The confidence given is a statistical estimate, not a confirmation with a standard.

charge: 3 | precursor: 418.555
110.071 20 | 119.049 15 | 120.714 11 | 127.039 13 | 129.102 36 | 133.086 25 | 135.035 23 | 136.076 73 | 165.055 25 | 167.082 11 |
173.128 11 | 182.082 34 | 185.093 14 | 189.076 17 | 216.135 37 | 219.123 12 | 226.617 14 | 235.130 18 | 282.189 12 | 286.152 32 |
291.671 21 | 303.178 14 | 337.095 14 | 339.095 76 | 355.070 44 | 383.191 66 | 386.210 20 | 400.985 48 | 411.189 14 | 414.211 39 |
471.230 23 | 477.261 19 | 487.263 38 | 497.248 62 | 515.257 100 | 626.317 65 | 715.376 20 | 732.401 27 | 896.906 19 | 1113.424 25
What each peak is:
| m/z | ion |
|---|---|
| 182.082 | y1 |
| 411.189 | y3 |
| 626.317 | y5 |
| 286.152 | b2 |
| 414.211 | b3 |
| 515.257 | b4 |
| 715.376 | b6 |
| 497.248 | b4-H2O |
| 477.261 | b8-H2O(2+) |
| 487.263 | a4 |
| 136.076 | immonium Y |
Best candidate: REQTLSKQTY, probability 0.99
Modified residues: none
Theoretical neutral mass: 1252.6412 Da
Matched intensity: 41%
Backbone bonds with an ion: 7 of 9
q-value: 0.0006
Protein match: IQ motif and SEC7 domain-containing protein 1 (IQSEC1, Q6DN90)
Protein's organism: Homo sapiens

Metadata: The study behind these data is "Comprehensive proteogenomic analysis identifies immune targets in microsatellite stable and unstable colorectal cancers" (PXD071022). Source organism: Homo sapiens. Experimental condition: material: primary tumor tissue (rectum); clinical group: rectum adenocarcinoma; extract: HLA class I peptides (W6/32 immunoprecipitation). Prep note: protease digestion skipped. Instrument of acquisition: Orbitrap Ascend.